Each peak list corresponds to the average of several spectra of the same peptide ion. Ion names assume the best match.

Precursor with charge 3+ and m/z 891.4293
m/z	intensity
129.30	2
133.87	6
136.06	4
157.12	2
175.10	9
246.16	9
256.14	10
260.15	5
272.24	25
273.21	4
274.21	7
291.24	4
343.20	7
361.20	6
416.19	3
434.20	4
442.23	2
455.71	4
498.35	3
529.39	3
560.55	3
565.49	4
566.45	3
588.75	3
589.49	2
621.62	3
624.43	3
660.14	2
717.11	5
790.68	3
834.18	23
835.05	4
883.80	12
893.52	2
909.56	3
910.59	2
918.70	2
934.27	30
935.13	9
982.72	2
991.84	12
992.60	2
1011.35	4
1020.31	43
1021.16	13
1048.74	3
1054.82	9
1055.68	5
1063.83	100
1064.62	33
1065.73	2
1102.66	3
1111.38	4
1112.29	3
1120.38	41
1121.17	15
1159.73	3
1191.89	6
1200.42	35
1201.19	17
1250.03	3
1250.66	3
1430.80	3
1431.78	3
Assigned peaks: 272.24 = y2 +PR | 498.35 = y4 +PE | 624.43 = y12(2+) | 717.11 = y14(2+) +NA | 834.18 = y16(2+) +SF | 883.80 = y17(2+) +V | 934.27 = y18(2+) +T | 991.84 = y19(2+) +D | 1020.31 = y20(2+) +G | 1063.83 = y21(2+) +S | 1120.38 = y22(2+) +L | 1200.42 = y23(2+) +C[+57.0215] | 274.21 = b3 +SSV | 434.20 = b4 +C[+57.0215] | 1102.66 = y10-NH3 | 1054.82 = y21-H2O(2+) | 256.14 = b3-H2O | 416.19 = b4-H2O | 246.16 = a3 | 175.10 = y1 or b2
Suggested sequence: SSVC[+57.0215]LSGDTVSFNAAGPSPSPRPEPR - 0.99
Molecular formula: C112H178N34O40S; Calculated monoisotopic mass: 2671.2660 Da; Matched intensity: 64%; Bond coverage: 12 of 25; Order taken from the database: S1-V3, S11-F12, N13-A14, A15-R22, P23-E24, P25-R26

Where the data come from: organism=Zea mays. Fragment ions were generated by HCD. Fragment m/z values are accurate only to about 0.5.